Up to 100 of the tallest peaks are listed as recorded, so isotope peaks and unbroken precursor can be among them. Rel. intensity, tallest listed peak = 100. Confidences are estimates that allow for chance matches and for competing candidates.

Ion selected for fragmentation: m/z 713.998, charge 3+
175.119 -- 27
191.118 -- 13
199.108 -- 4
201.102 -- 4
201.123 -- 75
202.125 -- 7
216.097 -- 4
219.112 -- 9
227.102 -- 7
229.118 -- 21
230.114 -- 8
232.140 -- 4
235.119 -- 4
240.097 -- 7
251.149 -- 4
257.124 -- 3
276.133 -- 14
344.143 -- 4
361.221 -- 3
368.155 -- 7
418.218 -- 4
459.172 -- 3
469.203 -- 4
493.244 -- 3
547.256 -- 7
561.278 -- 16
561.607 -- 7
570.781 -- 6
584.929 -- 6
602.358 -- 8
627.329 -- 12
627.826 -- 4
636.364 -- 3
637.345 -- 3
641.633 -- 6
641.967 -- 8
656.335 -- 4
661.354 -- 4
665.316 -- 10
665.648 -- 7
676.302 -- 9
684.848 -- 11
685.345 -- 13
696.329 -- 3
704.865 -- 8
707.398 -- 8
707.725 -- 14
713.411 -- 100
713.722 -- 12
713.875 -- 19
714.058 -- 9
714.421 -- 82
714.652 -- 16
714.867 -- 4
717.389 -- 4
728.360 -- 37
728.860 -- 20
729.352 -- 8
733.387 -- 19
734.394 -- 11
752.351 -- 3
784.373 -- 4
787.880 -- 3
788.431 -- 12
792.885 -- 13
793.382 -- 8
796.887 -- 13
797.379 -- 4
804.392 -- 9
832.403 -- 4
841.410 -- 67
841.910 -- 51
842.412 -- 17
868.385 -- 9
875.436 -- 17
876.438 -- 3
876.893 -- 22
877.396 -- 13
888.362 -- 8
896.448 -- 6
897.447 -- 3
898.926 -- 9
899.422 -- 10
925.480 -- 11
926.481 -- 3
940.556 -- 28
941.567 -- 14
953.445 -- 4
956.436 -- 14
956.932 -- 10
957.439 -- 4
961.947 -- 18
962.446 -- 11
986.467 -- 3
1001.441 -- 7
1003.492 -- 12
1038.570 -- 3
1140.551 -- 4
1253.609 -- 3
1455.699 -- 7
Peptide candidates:
* DLDDPESGGSELHADKVAER (confidence 0.99)
Mods: none | Formula: C87H138N26O37 | Matched intensity: 41% | Backbone bonds with an ion: 13 of 19 | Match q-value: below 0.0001 | Species: Frankia alni
Peaks accounted for: 175.12 [y1], 602.36 [y5], 717.39 [y6], 788.43 [y7], 925.48 [y8], 1038.57 [y9], 656.34 [y12^2], 684.85 [y13^2], 1455.70 [y14], 728.36 [y14^2], 792.89 [y15^2], 841.41 [y16^2], 898.93 [y17^2], 956.44 [y18^2], 229.12 [b2], 344.14 [b3], 459.17 [b4], 784.37 [y15-NH3^2], 832.40 [y16-H2O^2], 201.12 [a2], 199.11 [internal PE-CO], 227.10 [internal PE], 251.15 [internal LH], 202.13 [a2 iso1], 685.35 [y13^2 iso1], 728.86 [y14^2 iso1], 793.38 [y15^2 iso1], 841.91 [y16^2 iso1], 842.41 [y16^2 iso2], 899.42 [y17^2 iso1], 926.48 [y8 iso1], 956.93 [y18^2 iso1], 957.44 [y18^2 iso2]
Likely interfering peptide: FAGIC[Carbamidomethyl]HSDIHQAKEEWGR, charge 3, m/z 714.33; its peaks: 219.11 [b2], 232.14 [y2], 276.13 [b3], 418.22 [y3], 676.30 [y5], 875.44 [y7], 888.36 [b8], 1003.49 [y8], 1140.55 [y9]

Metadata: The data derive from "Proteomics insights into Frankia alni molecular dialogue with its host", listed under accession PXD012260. This one is from Frankia alni ACN14a. Conditions of this sample: strain: ACN14a. Protease for the digest: trypsin. Measurements were performed with Q Exactive as the instrument.